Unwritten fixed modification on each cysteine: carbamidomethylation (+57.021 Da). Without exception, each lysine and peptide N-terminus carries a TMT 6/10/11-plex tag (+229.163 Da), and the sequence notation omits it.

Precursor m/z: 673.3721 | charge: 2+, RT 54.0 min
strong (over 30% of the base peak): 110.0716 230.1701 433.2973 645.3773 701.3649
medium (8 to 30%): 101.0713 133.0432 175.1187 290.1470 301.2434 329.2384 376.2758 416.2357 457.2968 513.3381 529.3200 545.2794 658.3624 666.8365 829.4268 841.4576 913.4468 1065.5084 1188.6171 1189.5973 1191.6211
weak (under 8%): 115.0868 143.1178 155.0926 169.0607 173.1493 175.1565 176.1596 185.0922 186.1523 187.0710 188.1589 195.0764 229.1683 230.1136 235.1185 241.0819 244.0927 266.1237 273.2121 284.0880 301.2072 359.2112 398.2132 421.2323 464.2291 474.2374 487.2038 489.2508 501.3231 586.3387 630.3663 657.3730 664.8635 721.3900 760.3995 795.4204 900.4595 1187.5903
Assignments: 376.28 = y1, 433.30 = y2, 645.38 = y4, 760.40 = y5, 329.24 = b1, 457.30 = b2, 586.34 = b3, 701.36 = b4, 913.45 = b6, 301.24 = a1, 664.86 = parent-17^2, 101.07 = imm(Q), 230.17 = intact tag
Proposed sequence: VQEDPN(deam)GK (prob. 99%)
Mods: deamidation on N6 | Chemical formula: C52[13C]8H98N12[15N]2O20 | Theoretical neutral mass: 1344.7291 Da | Bonds covered: 6 of 7 | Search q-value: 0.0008 | Stretches of unproven order: P5-N6

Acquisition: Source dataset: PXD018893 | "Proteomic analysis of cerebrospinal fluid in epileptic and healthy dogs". The specimen is from Canis lupus familiaris. Experimental condition: material: cerebrospinal fluid. Enzyme: trypsin. For these measurements the instrument was Q Exactive Plus.